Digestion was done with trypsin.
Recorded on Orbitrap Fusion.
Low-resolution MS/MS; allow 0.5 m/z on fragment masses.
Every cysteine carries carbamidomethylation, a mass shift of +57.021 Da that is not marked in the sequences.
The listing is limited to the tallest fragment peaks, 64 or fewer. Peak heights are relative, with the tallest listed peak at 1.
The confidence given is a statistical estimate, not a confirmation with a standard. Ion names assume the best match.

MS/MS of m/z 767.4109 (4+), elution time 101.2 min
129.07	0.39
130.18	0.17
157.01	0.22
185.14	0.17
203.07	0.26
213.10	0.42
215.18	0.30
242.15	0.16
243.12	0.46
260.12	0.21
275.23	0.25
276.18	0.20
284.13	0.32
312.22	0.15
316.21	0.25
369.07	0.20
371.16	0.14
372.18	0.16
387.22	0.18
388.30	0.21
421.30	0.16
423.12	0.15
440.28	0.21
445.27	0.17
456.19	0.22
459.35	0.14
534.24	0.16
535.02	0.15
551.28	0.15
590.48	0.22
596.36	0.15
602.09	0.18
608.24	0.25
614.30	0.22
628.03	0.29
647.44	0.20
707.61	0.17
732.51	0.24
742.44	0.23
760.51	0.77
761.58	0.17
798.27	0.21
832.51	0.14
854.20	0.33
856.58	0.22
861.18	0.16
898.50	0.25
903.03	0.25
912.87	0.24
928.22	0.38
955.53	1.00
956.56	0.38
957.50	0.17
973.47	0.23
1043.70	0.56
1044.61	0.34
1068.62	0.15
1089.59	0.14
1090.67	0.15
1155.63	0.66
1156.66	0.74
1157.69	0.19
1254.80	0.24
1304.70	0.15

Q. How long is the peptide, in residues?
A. It contains 29 residues.

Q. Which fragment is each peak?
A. 242.15 [b_2]; 276.18 [y_2]; 421.30 [y_7^2]; 596.36 [y_5-H2O]; 614.30 [y_5]; 628.03 [y_12^2]; 647.44 [b_5]; 732.51 [a_6]; 742.44 [y_6]; 760.51 [b_6]; 761.58 [b_6 M+1]; 856.58 [y_17^2]; 898.50 [y_8]; 955.53 [y_9]; 1043.70 [b_9]; 1044.61 [b_9 M+1]; 1068.62 [y_10]; 1155.63 [y_11]; 1156.66 [b_10]; 1157.69 [b_10 M+1]; 1254.80 [y_12]

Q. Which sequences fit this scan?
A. KLEYLIPDALAQGADTLVSIGGVQSNHTR (0.99)

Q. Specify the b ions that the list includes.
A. b2, b5, b6, b9 and b10.

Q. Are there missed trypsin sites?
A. Yes, 1; the enzyme did not cut after K1.